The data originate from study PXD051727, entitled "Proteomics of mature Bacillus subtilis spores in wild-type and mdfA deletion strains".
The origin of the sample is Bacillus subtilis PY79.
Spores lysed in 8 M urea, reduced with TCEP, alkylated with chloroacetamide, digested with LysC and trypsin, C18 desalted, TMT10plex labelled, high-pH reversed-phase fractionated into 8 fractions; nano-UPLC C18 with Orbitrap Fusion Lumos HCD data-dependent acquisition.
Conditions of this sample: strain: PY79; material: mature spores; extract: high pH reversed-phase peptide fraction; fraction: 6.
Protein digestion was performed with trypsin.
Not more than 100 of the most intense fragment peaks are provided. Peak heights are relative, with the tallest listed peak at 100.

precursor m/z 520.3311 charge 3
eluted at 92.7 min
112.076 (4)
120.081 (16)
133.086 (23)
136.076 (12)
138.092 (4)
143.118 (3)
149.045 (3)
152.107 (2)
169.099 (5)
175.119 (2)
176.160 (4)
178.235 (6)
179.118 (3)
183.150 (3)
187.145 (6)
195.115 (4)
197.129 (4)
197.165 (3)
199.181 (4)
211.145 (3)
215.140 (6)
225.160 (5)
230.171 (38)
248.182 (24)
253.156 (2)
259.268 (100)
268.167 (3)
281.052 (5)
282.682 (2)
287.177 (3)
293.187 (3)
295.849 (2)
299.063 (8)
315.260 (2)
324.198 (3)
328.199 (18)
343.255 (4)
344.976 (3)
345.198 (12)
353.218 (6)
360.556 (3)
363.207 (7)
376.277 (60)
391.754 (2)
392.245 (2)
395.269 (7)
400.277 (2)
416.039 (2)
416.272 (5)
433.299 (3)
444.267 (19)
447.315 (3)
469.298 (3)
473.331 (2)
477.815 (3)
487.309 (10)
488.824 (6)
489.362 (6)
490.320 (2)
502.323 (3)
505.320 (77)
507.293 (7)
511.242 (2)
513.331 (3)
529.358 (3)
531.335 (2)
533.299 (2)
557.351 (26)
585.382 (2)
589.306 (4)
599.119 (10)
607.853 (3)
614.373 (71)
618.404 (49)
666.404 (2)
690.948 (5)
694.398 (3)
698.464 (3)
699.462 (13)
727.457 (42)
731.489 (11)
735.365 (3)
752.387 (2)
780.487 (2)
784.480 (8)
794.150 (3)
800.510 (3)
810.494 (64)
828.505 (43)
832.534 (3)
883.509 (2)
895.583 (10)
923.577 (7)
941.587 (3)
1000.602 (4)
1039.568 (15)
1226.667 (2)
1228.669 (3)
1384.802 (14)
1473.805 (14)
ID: [+229.1629]-DVLGLTLLEK[+229.1629]
Confidence: 99%
Monoisotopic mass: 1557.9747 Da
Mass error: -2.1 ppm
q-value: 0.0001
Neutral mass: 1557.971 Da
Order not shown by the fragments: none
Marked peaks:
| m/z | ion |
|---|---|
| 187.145 | int. LT-CO |
| 197.129 | int. LT-H2O |
| 215.140 | int. LT |
| 230.171 | whole tag |
| 345.198 | b1 |
| 376.277 | y1 |
| 416.272 | a2 |
| 444.267 | b2 |
| 487.309 | y2-H2O |
| 505.320 | y2 |
| 529.358 | a3 |
| 557.351 | b3 |
| 614.373 | b4 |
| 618.404 | y3 |
| 699.462 | a5 |
| 727.457 | b5 |
| 731.489 | y4 |
| 800.510 | a6 |
| 810.494 | b6-H2O |
| 828.505 | b6 |
| 832.534 | y5 |
| 923.577 | b7-H2O |
| 941.587 | b7 |